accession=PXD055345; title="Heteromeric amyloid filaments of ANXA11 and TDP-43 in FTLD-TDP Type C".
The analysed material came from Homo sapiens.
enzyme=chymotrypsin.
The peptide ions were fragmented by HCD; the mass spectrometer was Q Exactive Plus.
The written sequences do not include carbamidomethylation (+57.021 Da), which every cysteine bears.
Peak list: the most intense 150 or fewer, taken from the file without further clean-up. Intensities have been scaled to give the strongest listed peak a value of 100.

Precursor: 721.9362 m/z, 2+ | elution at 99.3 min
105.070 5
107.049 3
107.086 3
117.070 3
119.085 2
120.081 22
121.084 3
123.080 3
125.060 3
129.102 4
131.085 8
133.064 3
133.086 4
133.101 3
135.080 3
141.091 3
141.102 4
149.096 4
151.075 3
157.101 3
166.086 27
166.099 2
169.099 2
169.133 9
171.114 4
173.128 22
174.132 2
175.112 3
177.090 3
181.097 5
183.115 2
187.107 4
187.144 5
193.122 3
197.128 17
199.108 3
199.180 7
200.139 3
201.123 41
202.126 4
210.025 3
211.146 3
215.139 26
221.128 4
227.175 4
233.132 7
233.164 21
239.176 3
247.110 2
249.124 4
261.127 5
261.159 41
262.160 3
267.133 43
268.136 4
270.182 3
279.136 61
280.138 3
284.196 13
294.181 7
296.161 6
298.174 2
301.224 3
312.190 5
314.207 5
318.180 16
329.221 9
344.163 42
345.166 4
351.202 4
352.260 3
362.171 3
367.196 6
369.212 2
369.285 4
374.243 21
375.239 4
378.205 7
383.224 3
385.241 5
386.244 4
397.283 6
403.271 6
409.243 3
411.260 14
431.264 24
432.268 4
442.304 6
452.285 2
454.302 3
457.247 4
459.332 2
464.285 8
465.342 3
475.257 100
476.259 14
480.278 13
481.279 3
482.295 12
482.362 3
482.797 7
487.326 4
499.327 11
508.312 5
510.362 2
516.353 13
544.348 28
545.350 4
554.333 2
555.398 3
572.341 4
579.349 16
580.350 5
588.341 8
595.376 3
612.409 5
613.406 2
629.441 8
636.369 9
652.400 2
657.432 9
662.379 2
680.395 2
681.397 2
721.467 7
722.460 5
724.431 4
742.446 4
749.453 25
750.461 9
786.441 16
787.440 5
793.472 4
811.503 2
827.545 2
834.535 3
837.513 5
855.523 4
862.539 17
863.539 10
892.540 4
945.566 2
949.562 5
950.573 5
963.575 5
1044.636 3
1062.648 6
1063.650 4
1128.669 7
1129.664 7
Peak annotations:
y(2) +M[Oxidation]L: 279.136
y(3) +V: 378.205
y(4) +P: 475.257
y(5) +I: 588.341
y(7) +PT: 786.441
b(2) +FL: 261.159
b(3) +L: 374.243
b(4) +I: 487.326
b(5) +G: 544.348
b(6) +L: 657.432
y(2)-CH4SO: 215.139
y(2)-H2O: 261.127
y(3)-CH4SO: 314.207
y(4)-CH4SO: 411.260
y(4)-H2O: 457.247
b(8)-H2O: 837.513
a(2): 233.164
a(4): 459.332
a(5): 516.353
a(6): 629.441
int(LIG): 284.196
int(LPT-H2O): 294.181
int(LPT): 312.190
int(PVM[Oxidation]): 344.163
int(GLPT): 369.212
int(PTIP): 409.243
int(PTIPV): 508.312
imm(F): 120.081
imm(F) isotope: 121.084
b(2) isotope: 262.160
y(2) isotope: 280.138
int(PVM[Oxidation]) isotope: 345.166
y(4) isotope: 476.259
b(5) isotope: 545.350
y(7) isotope: 787.440
Assignment: FLLIGLPTIPVM[Oxidation]L
Chance of being right: 0.99
Modifications: oxidation on M12
Elemental formula: C71H119N13O16S
Monoisotopic mass: 1441.8618 Da
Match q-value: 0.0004
Observed mass: 1441.858 Da
Order taken from the database: F1-L2, P7-T8, M12-L13